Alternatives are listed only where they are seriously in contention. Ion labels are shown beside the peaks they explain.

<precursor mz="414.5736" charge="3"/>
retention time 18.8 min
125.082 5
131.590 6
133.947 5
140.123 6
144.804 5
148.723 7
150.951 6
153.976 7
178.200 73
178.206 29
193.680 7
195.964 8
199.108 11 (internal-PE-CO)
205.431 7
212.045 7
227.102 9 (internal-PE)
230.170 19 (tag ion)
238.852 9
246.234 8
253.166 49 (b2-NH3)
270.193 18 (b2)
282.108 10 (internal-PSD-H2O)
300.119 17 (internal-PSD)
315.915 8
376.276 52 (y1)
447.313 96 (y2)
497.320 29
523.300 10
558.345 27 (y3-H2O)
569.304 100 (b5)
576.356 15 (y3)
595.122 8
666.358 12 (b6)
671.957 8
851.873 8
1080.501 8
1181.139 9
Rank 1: LRPSDPEAK[TMT6plex], 99%
PTMs: a TMT 6/10/11-plex tag on K9
Monoisotopic mass: 1240.6978 Da
Bonds covered: 5 of 8
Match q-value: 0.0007
Residues the ladder does not order: L1-R2, P3-D5

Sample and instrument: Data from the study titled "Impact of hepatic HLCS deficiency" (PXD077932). The material is from Mus musculus. Sample details: run type: fraction series; material: liver; genotype: Hlcs floxed; time: 24 h fasted; tmt mix: eGFP-injected control and iCre-injected Hlcs liver knockout; fraction: 3. Cleaved with trypsin. Setup: Orbitrap Fusion Lumos, HCD.